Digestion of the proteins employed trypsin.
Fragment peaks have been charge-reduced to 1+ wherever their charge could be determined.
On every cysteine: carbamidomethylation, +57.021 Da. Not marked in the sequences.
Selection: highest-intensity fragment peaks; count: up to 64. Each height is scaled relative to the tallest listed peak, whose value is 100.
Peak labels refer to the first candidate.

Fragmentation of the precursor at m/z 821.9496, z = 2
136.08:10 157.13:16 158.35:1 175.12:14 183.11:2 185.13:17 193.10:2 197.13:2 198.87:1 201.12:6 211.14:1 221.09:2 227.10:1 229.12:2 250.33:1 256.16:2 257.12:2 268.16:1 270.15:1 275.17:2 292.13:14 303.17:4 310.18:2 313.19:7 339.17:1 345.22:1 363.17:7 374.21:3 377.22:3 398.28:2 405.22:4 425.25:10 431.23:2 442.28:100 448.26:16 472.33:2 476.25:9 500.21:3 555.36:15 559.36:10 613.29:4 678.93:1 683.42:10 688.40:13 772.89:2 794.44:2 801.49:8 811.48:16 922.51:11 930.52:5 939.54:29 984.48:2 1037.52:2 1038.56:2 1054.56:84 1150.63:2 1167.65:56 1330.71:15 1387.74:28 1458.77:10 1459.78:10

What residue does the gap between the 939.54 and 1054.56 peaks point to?
Subtraction gives 115.02, which matches the residue mass of aspartate (D) (115.03).

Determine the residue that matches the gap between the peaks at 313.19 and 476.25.
That is a gap of 163.06, so it matches tyrosine (Y) (residue mass 163.06).

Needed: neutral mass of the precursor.
1641.885 Da = 2 × (m/z − 1.00728).

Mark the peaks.
  136.08 immonium Y
  157.13 a2
  175.12 y1
  185.13 b2
  193.10 internal-GY-CO
  201.12 internal-ID-CO
  211.14 internal-IP
  221.09 internal-GY
  229.12 internal-ID
  256.16 b3
  257.12 internal-QQ
  268.16 internal-IPG
  292.13 internal-AGY
  313.19 b4
  345.22 y3
  405.22 internal-LAGY
  425.25 y4-NH3
  442.28 y4
  448.26 a5
  476.25 b5
  500.21 internal-DQQQ
  555.36 y5
  683.42 y6
  794.44 y7-NH3
  811.48 y7
  922.51 y8-NH3
  939.54 y8
  1054.56 y9
  1150.63 y10-NH3
  1167.65 y10
  1330.71 y11
  1387.74 y12
  1458.77 y13
  1459.78 y13 M+1

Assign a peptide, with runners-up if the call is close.
1) ALAGYIDQQQIPGLR | 99%